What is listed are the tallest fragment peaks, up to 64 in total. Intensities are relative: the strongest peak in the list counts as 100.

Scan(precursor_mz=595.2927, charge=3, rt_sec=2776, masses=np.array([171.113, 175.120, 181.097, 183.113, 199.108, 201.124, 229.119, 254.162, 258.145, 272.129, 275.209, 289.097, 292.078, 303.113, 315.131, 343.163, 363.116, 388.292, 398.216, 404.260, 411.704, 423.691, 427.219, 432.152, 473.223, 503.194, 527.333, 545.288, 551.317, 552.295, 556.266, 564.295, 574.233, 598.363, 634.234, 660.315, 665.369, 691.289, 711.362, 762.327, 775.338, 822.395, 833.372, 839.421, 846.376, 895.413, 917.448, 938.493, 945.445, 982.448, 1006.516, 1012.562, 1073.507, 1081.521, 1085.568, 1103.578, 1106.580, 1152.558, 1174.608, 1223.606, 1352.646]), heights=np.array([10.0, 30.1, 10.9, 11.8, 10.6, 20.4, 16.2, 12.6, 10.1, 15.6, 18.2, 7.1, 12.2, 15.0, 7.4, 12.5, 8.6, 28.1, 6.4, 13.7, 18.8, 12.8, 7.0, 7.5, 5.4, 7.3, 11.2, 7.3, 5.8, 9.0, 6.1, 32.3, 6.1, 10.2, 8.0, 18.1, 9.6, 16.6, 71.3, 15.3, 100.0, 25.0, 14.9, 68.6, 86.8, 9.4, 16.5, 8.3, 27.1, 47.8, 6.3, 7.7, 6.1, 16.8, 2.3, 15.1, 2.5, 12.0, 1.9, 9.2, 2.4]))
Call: RPGSFDDAVQFC[+57.0215]TKR (confidence 0.99)
Molecular formula: C76H118N24O24S; Mass error: +5.1 ppm; Share of listed intensity explained: 55%; Observed mass: 1782.856 Da
Annotated peaks: {"int. AV": 171.113, "y1": 175.120, "b2": 254.162, "b4": 398.216, "y3": 404.260, "y6-NH3++": 411.704, "b8++": 423.691, "b9++": 473.223, "b5": 545.288, "y4": 564.295, "b6": 660.315, "y5": 711.362, "b7": 775.338, "y6-NH3": 822.395, "y6": 839.421, "b8": 846.376, "a9": 917.448, "y7": 938.493, "b9": 945.445, "b10": 1073.507}

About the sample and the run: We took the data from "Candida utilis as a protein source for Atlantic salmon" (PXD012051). Organism of origin: Salmo salar. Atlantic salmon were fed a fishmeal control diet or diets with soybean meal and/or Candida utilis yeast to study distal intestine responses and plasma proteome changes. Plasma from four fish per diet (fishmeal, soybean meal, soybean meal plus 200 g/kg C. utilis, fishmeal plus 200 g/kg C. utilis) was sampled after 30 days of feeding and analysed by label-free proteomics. Experimental condition: material: blood plasma. Digestion: trypsin. Spectra from Q Exactive.